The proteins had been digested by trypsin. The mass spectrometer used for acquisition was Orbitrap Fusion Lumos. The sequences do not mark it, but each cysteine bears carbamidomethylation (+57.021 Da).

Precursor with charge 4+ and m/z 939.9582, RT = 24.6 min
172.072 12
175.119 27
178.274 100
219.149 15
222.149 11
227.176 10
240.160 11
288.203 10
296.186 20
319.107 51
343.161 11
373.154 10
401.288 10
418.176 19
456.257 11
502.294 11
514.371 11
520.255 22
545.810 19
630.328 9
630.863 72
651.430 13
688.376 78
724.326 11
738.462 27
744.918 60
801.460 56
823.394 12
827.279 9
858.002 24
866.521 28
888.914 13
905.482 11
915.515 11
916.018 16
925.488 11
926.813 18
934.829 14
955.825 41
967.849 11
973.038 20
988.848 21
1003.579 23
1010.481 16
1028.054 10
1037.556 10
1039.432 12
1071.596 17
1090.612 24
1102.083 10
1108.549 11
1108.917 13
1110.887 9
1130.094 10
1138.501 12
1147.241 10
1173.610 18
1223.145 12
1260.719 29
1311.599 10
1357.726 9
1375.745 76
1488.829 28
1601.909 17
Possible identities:
* GNM[Oxidation]VVLVHDSGDAEDEENDILLN[Deamidated]GLSHQSHLILR, 99%
Modifications: oxidation on M3 and deamidation on N23
Elemental formula: C158H254N46O58S
Monoisotopic mass: 3755.8061 Da
Precursor mass error: -0.6 ppm
Cleavages seen: 20 of 33
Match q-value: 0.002
Precursor neutral mass: 3755.804 Da
Stretches of unproven order: G1-N2, V5-L6, V7-A13, E14-N18, G24-L25
Assignments:
688.376  y12++
1375.745  y12
630.863  y11++
744.918  y13++
801.460  y14++
319.107  b3
1260.719  y11
866.521  y7
1488.829  y13
175.119  y1
738.462  y6
858.002  y15++
1090.612  y9
1003.579  y8
545.810  y9++
418.176  b4
1601.909  y14
916.018  y16++ M+1
651.430  y5
172.072  b2
343.161  internal NDI
514.371  y4
502.294  y8++
915.515  y16++
227.176  internal IL
288.203  y2
1028.054  y18-H2O++
1311.599  b13
401.288  y3
630.328  b6
1357.726  y12-H2O